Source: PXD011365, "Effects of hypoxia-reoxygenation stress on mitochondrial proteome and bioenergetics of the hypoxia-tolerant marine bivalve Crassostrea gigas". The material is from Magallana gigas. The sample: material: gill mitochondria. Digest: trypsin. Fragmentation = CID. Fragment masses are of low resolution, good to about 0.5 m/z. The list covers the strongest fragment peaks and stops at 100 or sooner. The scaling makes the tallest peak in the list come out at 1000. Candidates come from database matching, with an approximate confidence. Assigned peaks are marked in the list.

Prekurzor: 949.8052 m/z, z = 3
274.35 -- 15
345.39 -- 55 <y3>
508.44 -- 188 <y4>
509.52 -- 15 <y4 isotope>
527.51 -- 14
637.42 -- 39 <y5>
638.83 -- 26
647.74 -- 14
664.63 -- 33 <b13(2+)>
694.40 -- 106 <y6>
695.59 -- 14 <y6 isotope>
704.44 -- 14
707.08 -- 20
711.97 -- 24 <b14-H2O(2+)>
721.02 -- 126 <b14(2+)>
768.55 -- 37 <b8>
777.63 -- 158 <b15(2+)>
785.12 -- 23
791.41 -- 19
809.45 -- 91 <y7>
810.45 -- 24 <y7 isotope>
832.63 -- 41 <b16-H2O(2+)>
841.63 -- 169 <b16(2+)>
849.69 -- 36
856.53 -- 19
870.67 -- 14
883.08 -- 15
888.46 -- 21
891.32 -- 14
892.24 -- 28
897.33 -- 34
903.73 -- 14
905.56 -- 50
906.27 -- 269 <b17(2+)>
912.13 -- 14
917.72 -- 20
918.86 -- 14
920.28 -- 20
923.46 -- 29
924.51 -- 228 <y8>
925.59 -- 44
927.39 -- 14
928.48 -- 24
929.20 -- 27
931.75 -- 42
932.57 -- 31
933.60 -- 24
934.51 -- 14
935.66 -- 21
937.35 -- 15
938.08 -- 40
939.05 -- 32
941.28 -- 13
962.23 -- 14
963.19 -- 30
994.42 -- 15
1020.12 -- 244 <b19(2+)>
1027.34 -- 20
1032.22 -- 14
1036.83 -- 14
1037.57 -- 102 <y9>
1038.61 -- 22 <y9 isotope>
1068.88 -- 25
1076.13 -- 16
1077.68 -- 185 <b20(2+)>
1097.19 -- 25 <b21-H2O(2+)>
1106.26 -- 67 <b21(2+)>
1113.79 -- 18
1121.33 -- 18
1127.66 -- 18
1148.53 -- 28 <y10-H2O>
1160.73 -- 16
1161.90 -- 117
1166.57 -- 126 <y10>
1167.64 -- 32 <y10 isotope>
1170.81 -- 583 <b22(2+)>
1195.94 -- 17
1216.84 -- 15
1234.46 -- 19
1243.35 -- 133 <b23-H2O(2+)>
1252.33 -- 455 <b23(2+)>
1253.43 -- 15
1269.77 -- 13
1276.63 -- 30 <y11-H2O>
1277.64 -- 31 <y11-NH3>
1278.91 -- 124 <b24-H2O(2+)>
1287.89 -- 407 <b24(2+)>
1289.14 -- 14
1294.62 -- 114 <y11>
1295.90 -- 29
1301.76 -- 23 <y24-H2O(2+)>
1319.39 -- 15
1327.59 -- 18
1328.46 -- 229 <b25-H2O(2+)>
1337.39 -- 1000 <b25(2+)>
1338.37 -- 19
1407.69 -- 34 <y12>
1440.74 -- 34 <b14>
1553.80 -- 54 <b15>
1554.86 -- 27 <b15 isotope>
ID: ARVISPSGTEEEALIQEIDDGEYAVR
Est. probability: 0.99
Other candidates: none
Mods: none; Elemental formula: C121H195N33O46; Monoisotopic mass: 2846.3934 Da; Matched intensity: 81%; Neutral mass: 2846.394 Da; Residues the ladder does not order: A1-G8, T9-A13